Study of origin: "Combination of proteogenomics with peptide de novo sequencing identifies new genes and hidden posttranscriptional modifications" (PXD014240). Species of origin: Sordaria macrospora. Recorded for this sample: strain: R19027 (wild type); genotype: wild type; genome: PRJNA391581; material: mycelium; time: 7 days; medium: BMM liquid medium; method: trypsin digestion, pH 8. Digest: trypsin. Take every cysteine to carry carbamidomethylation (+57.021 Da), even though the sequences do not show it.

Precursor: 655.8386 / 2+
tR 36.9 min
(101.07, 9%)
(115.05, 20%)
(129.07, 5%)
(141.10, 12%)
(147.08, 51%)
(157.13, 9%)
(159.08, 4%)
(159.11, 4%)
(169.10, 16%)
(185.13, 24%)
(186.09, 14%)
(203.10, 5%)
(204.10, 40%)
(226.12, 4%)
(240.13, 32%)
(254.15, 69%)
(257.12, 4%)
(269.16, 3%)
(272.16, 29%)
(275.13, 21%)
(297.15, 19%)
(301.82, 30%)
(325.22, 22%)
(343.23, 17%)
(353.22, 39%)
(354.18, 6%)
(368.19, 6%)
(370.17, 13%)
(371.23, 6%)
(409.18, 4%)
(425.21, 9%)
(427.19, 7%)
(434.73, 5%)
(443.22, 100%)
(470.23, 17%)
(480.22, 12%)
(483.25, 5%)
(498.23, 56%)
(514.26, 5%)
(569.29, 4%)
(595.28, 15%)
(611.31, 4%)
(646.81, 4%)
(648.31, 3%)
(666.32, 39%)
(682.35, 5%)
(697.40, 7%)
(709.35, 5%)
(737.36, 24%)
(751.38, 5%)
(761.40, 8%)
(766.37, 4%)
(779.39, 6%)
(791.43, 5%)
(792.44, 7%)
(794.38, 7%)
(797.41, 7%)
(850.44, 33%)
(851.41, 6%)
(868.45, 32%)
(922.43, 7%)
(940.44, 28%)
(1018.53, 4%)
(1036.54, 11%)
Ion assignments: 147.08 (y_2+), 204.10 (y_3+), 275.13 (y_4+), 443.22 (y_6+), 514.26 (y_7+), 940.44 (y_13+), 185.13 (b_2+), 272.16 (b_3+), 371.23 (b_4+), 797.41 (b_10+), 868.45 (b_11+), 1036.54 (b_13+), 129.07 (y_2-H2O+), 186.09 (y_3-H2O+), 257.12 (y_4-H2O+), 922.43 (y_13-H2O+), 254.15 (b_3-H2O+), 353.22 (b_4-H2O+), 779.39 (b_10-H2O+), 850.44 (b_11-H2O+), 1018.53 (b_13-H2O+), 157.13 (a_2+), 343.23 (a_4+), 115.05 (internal-GG), 141.10 (internal-AP-CO), 159.08 (internal-AS), 169.10 (internal-AP), 226.12 (internal-GAP), 240.13 (internal-APA), 297.15 (internal-AGAP), 354.18 (internal-PAAGG), 370.17 (internal-PSGGA), 427.19 (internal-PSGGAG)
Best hit: LASVPSGGAGAPAAGGA, probability 0.99
Mods: none
Molecular formula: C55H91N17O20
Theoretical neutral mass: 1309.6626 Da
Mass error: +0.0 ppm
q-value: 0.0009
Protein: 60S acidic ribosomal protein P2 (SMACR_00256, A0A8S9A4E6)
Position in protein: 62-78
Species: Sordaria macrospora
Cleavage: one end was not made by the enzyme